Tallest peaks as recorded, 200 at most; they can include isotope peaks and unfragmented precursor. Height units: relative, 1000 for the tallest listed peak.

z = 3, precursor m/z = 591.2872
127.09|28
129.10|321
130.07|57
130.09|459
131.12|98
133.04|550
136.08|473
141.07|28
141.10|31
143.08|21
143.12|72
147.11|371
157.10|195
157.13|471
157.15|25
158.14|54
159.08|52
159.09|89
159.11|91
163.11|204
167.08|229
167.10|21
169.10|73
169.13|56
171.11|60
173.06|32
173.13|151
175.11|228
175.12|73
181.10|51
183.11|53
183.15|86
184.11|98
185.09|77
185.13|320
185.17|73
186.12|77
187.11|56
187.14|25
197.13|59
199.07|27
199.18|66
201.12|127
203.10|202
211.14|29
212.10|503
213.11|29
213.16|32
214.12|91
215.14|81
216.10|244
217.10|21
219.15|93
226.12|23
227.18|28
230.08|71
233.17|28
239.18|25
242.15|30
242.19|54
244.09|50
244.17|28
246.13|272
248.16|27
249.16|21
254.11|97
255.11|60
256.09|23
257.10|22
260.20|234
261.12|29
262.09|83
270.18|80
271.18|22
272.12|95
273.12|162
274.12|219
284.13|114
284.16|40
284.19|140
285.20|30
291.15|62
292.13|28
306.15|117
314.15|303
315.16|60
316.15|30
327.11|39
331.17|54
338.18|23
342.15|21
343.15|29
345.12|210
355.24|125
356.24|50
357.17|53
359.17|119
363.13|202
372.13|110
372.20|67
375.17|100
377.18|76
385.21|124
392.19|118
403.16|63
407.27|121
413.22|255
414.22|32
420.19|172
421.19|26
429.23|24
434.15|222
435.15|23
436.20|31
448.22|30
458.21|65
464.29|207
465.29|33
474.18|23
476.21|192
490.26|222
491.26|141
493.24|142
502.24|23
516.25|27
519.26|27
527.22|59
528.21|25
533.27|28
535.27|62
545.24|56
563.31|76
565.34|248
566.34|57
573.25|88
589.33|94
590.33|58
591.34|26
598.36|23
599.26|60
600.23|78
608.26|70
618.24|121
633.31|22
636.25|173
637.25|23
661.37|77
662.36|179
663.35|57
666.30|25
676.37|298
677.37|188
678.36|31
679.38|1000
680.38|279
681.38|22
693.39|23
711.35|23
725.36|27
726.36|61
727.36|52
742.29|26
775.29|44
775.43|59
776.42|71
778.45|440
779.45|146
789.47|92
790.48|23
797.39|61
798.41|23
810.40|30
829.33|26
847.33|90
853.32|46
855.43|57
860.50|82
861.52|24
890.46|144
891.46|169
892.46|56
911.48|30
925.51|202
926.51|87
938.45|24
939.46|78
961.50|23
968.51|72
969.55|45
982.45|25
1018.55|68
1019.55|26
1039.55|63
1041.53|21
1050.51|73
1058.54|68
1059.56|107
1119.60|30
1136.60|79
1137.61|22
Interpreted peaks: y1 at 147.11, y2 at 260.20, y3 at 407.27, y4 at 464.29, y5 at 565.34, y6 at 679.38, y7 at 778.45, y8 at 925.51, y9 at 1039.55, y10 at 1136.60, b2 at 203.10, b3 at 363.13, b4 at 476.21, b5 at 636.25, b7 at 847.33, y1-H2O at 129.10, y1-NH3 at 130.09, y2-H2O at 242.19, y6-H2O at 661.37, y6-NH3 at 662.36, y10-NH3 at 1119.60, b2-H2O at 185.09, b3-H2O at 345.12, b4-H2O at 458.21, b5-H2O at 618.24, b7-H2O at 829.33, a2 at 175.11, a4 at 448.22, a5 at 608.26, NTG-H2O internal at 255.11, NTG internal at 273.12, TGF internal at 306.15, C[Carbamidomethyl]PN internal at 372.13, TC[Carbamidomethyl]L internal at 375.17, NTGF internal at 420.19, C[Carbamidomethyl]LC[Carbamidomethyl] internal at 434.15, immonium C(cam) at 133.04, NTGF internal isotope at 421.19, C[Carbamidomethyl]LC[Carbamidomethyl] internal isotope at 435.15, y4 isotope at 465.29, y5 isotope at 566.34, b5 isotope at 637.25, y6 isotope at 680.38, y6 2nd isotope at 681.38, y7 isotope at 779.45, y8 isotope at 926.51, y10 isotope at 1137.61
Suggested sequence: TTC[Carbamidomethyl]LC[Carbamidomethyl]PNFVNTGFIK
Reliability: confident
Close rivals: none
Formula: C78H122N20O23S2 | Mass error: -2.0 ppm | Bond coverage: 13 of 14 | Protein: Estradiol 17-beta-dehydrogenase 11 (HSD17B11, Q8NBQ5) | Position in protein: 213-227 | Measured neutral mass: 1770.840 Da | Stretches of unproven order: none

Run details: Sample origin: Homo sapiens. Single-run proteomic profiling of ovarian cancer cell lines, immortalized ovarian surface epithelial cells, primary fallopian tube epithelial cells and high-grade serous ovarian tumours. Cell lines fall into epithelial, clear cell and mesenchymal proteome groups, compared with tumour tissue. The sample: material: cell line; strain: JHOS4. The sample was digested using trypsin. For these spectra the fragmentation method was HCD.